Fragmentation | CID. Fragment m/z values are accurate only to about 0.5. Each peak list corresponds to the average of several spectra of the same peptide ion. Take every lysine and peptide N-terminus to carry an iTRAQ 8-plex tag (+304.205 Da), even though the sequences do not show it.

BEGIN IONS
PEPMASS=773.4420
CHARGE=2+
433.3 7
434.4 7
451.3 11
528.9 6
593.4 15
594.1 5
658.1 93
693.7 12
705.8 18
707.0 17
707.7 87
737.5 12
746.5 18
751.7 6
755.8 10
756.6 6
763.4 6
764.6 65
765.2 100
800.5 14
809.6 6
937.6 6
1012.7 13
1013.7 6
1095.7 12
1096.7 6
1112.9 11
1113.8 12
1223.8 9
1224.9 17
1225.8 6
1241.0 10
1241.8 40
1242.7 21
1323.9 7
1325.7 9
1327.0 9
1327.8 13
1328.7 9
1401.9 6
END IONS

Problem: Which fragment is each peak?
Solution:
| m/z | ion |
|---|---|
| 451.3 | y_1 +K |
| 809.6 | y_5 |
| 1112.9 | y_8 +TAM |
| 737.5 | b_4 |
| 937.6 | b_6 +SI |
| 1095.7 | b_8 +AS |
| 433.3 | y_1-H2O |
| 764.6 | p-H2O^2+ |
| 1096.7 | b_8 iso1 |

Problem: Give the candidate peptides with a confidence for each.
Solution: ETAMSIASK
Estimated probability: 90%